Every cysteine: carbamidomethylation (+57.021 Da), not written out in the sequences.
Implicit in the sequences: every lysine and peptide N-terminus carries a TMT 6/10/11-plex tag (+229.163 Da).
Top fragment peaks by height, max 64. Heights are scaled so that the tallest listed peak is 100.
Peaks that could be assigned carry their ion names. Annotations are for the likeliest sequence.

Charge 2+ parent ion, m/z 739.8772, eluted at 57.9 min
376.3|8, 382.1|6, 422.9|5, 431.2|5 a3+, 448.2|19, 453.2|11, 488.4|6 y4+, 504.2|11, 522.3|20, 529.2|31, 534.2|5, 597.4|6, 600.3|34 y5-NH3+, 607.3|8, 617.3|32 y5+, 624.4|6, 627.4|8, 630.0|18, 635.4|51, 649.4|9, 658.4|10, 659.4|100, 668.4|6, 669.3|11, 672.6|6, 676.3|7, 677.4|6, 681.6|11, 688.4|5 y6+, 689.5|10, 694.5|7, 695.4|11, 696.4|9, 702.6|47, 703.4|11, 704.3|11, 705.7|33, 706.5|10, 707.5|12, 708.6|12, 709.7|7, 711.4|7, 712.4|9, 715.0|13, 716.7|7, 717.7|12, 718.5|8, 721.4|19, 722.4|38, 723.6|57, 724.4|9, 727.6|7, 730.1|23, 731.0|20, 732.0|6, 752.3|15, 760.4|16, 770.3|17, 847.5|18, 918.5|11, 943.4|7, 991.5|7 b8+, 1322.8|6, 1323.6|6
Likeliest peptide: TAGCATAEEAIR
Confidence in the match: tentative, 50%
Other possibilities: another sequence or form - tentative, 50%

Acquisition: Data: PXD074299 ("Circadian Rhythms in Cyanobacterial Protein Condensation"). In terms of species, the sample is from Synechococcus elongatus PCC 7942 = FACHB-805. Recorded for this sample: strain: PCC 7942; time: dawn; extract: insoluble pellet fraction. Proteolysis: trypsin. Tandem mass spectra were obtained on Orbitrap Fusion Lumos by means of CID fragmentation. Fragment masses are of low resolution, good to about 0.5 m/z.